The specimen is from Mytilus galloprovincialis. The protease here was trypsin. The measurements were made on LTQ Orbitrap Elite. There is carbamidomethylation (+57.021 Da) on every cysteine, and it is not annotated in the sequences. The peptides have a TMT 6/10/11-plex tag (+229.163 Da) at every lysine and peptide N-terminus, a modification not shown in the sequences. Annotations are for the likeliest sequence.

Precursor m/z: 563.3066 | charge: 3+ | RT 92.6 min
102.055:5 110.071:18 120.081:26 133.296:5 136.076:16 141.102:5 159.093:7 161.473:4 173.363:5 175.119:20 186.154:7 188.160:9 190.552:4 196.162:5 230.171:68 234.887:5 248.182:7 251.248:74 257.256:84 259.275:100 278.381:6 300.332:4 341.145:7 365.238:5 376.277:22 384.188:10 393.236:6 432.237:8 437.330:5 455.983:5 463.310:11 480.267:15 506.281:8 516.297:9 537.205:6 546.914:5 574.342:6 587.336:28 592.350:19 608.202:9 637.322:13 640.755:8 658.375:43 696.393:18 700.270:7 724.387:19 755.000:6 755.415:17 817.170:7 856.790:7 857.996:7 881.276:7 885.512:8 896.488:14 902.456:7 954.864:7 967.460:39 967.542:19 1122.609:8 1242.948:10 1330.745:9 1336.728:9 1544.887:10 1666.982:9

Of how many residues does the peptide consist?
Number of residues: 11.

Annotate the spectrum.
230.17 cleaved tag, 658.38 b5, 587.34 b4, 120.08 imm. F, 376.28 y1, 592.35 y3, 755.42 y4, 136.08 imm. Y, 463.31 y2, 516.30 b3, 574.34 y3-H2O, 102.06 imm. E

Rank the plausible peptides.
{"GQTAAFQYESK": "99%"}

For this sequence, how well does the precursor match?
From the calculated m/z, 563.3067, an error of -0.2 ppm follows.